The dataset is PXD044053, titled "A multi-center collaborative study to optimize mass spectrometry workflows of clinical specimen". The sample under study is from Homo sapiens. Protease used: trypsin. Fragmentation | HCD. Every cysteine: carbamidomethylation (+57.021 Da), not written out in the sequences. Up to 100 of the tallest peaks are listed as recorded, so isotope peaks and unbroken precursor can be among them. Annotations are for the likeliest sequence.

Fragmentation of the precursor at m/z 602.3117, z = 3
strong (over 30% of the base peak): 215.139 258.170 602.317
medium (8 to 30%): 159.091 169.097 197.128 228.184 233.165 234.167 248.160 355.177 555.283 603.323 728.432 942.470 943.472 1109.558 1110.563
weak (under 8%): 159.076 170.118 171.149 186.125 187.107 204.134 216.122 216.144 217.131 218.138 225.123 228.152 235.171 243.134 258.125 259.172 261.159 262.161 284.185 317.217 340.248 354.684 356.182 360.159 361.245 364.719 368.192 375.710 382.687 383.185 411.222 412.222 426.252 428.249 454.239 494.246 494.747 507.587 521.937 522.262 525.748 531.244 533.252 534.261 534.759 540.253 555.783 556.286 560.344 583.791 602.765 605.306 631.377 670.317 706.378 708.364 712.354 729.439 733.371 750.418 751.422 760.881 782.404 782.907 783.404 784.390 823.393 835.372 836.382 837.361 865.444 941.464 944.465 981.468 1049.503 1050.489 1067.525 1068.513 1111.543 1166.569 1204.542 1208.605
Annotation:
m/z 248.160: y2
m/z 361.245: y3
m/z 560.344: y5
m/z 631.377: y6
m/z 728.432: y7
m/z 364.719: y7(2+)
m/z 865.444: y8
m/z 1109.558: y10
m/z 555.283: y10(2+)
m/z 733.371: y13(2+)
m/z 243.134: b2
m/z 411.222: b4
m/z 225.123: b2-H2O
m/z 215.139: a2
m/z 602.317: parent(3+)
m/z 355.177: int PAW
m/z 368.192: int PAAQ
m/z 159.091: immonium W
m/z 216.144: a2 iso1
m/z 356.182: int PAW iso1
m/z 555.783: y10(2+) iso1
m/z 556.286: y10(2+) iso2
m/z 729.439: y7 iso1
m/z 1110.563: y10 iso1
Assignment: EIPAWVPFDPAAQITK + a sodium ion in place of a proton (+21.982 Da) (site open)
Reliability: medium
Other possibilities: none close
Precursor neutral mass: 1803.913 Da